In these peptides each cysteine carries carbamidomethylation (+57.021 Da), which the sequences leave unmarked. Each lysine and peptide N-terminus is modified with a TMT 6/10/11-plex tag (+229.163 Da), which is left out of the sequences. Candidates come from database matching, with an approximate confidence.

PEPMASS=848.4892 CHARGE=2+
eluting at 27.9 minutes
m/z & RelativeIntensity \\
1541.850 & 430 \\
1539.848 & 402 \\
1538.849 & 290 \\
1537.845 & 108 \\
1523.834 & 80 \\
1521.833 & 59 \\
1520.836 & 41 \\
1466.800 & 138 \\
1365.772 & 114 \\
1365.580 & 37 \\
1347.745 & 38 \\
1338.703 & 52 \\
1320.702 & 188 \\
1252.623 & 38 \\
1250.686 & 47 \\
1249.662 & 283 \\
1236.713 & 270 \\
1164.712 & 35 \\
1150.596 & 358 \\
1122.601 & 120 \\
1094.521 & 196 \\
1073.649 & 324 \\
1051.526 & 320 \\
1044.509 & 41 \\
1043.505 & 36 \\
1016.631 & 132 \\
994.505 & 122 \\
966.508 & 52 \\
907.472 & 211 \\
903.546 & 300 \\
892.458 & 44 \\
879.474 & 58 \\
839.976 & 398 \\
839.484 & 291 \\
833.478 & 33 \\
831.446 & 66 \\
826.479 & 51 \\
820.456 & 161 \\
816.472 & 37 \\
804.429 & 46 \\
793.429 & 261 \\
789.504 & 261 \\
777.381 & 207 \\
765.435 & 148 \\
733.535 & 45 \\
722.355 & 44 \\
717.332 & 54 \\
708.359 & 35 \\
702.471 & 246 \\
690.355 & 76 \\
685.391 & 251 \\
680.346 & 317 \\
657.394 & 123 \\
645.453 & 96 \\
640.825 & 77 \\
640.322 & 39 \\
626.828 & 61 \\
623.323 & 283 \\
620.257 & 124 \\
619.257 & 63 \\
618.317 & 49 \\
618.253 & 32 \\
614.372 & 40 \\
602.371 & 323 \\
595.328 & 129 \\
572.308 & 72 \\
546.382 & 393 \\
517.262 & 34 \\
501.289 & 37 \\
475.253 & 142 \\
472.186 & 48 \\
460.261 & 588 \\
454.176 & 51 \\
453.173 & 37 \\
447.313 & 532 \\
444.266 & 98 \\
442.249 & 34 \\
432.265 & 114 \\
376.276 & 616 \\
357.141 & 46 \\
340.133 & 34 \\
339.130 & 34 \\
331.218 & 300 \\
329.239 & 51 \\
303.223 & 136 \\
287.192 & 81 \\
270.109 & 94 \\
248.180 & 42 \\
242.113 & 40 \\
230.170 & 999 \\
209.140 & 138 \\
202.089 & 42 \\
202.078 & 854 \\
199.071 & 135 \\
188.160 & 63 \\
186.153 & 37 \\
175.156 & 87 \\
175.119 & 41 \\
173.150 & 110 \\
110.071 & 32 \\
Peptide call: TEYGLNSGVVAK
Match probability: 99%
Close rivals: none in contention
Monoisotopic mass: 1694.9609 Da | Precursor mass error: +1.7 ppm | Bond coverage: 11 of 11 | Residues whose order the peaks leave open: none
Assignments: {"y1": 376.276, "y2": 447.313, "y3": 546.382, "y4": 645.453, "y5": 702.471, "y6": 789.504, "y7": 903.546, "y8": 1016.631, "y9": 1073.649, "y10": 1236.713, "b1": 331.218, "b2": 460.261, "b3": 623.323, "b4": 680.346, "b5": 793.429, "b6": 907.472, "b7": 994.505, "b8": 1051.526, "b9": 1150.596, "b10": 1249.662, "b11": 1320.702, "y11-H2O": 1347.745, "b2-H2O": 442.249, "a1": 303.223, "a2": 432.265, "a3": 595.328, "a5": 765.435, "a6": 879.474, "a7": 966.508, "a9": 1122.601, "p-H2O^2": 839.484, "p-NH3^2": 839.976, "intact tag": 230.170}

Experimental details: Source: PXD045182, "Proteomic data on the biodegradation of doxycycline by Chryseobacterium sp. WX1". Derived from Chryseobacterium sp. P567. Proteins were proteolysed with trypsin. Setup: Orbitrap Exploris 480, HCD.